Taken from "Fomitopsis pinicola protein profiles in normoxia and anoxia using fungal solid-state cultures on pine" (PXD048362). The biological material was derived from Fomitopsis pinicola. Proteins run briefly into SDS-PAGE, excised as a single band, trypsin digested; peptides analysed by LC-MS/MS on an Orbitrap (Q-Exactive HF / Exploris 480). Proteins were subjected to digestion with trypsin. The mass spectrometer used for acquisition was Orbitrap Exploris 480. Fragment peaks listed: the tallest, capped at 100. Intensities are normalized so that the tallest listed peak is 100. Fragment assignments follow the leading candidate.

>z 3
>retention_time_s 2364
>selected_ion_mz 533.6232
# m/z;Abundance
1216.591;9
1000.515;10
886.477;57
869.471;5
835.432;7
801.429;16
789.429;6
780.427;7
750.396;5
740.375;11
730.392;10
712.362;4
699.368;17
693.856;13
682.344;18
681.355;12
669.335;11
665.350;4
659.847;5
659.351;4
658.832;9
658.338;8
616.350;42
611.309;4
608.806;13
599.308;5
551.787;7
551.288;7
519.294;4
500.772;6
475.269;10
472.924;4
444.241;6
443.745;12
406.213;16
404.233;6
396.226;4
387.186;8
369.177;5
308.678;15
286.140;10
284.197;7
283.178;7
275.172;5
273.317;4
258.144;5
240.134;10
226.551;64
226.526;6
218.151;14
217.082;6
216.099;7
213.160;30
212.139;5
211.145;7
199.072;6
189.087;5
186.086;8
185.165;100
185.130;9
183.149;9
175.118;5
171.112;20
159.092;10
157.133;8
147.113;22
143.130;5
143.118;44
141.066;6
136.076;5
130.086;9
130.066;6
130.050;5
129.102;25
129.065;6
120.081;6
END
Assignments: 147.11 [y1]; 218.15 [y2]; 404.23 [y3]; 475.27 [y4]; 789.43 [y7]; 886.48 [y8]; 443.75 [y8++]; 1000.52 [y9]; 500.77 [y9++]; 551.29 [y10++]; 1216.59 [y11]; 608.81 [y11++]; 658.34 [y12++]; 693.86 [y13++]; 750.40 [y14++]; 213.16 [b2]; 284.20 [b3]; 129.10 [y1-H2O]; 130.09 [y1-NH3]; 682.34 [b13-H2O++]; 185.17 [a2]; 143.12 [AV-CO internal]; 157.13 [IA-CO internal]; 171.11 [AV internal]; 185.13 [IA internal]; 189.09 [DT-CO internal]; 199.07 [DT-H2O internal]; 216.10 [TN internal]; 217.08 [DT internal]; 240.13 [KE-H2O internal]; 258.14 [KE internal]; 283.18 [PGK internal]; 286.14 [AVD internal]; 387.19 [AVDT internal]; 669.34 [PGKEAW internal]; 159.09 [immonium W]; 551.79 [y10++ isotope]
Top candidate: VIAVDTNPGKEAWAK (firm)
Modifications: none
Formula: C72H115N19O22
Calculated monoisotopic mass: 1597.8464 Da
Cleavages seen: 12 of 14
Source protein: S-(hydroxymethyl)glutathione dehydrogenase (FOMPIDRAFT_1022702, S8EE42)
Position in protein: 220-234
Looks chimeric with: QKELEAVANPIMQK [z=3] - 275.17 [y2]; 406.21 [y3]; 519.29 [y4]; 616.35 [y5]; 699.37 [b6]; 730.39 [y6]; 801.43 [y7]; 869.47 [b8]